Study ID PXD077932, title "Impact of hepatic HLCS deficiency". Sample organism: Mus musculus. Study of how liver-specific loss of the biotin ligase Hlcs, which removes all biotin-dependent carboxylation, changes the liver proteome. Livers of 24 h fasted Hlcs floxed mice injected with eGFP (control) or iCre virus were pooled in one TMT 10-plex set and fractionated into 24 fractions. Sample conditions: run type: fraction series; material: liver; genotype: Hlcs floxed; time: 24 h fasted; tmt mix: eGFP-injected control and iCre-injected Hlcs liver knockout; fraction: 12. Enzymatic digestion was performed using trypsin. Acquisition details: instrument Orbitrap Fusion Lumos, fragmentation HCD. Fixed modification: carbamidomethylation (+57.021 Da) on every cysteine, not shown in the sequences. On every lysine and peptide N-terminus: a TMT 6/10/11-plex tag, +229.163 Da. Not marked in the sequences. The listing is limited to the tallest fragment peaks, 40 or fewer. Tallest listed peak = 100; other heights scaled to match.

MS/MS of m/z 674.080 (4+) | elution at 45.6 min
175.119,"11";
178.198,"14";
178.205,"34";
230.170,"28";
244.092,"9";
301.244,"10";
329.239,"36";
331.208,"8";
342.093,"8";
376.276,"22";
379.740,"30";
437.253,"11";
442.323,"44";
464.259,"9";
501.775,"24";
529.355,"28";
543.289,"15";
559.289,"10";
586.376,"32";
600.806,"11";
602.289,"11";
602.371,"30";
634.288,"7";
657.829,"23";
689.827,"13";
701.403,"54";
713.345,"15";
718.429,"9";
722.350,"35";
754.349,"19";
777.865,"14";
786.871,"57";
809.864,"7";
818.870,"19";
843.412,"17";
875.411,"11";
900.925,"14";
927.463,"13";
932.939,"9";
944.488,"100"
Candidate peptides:
1. VISGDQDLEENM[+15.9949]DEDRPEK (prob. 99%)
Molecular formula: C105[13C]8H183N27[15N]2O44S
Protein match: NudC domain-containing protein 1 (Nudcd1, Q6PIP5)
Precursor neutral mass: 2692.291 Da
Assigned peaks:
175.119,"11" (unknown);
178.198,"14" (unknown);
178.205,"34" (unknown);
230.170,"28" (whole tag);
244.092,"9" (internal DQ);
301.244,"10" (a1);
329.239,"36" (b1);
331.208,"8" (unknown);
342.093,"8" (unknown);
376.276,"22" (y1);
379.740,"30" (y4^2);
437.253,"11" (y5^2);
442.323,"44" (b2);
464.259,"9" (unknown);
501.775,"24" (y6^2);
529.355,"28" (b3);
543.289,"15" (unknown);
559.289,"10" (y7^2);
586.376,"32" (b4);
600.806,"11" (unknown);
602.289,"11" (unknown);
602.371,"30" (y3);
634.288,"7" (unknown);
657.829,"23" (y9-64^2);
689.827,"13" (y9^2);
701.403,"54" (b5);
713.345,"15" (unknown);
718.429,"9" (unknown);
722.350,"35" (y10-64^2);
754.349,"19" (y10^2);
777.865,"14" (unknown);
786.871,"57" (y11-64^2);
809.864,"7" (y11-18^2);
818.870,"19" (y11^2);
843.412,"17" (y12-64^2);
875.411,"11" (y12^2);
900.925,"14" (unknown);
927.463,"13" (b7-17);
932.939,"9" (unknown);
944.488,"100" (b7)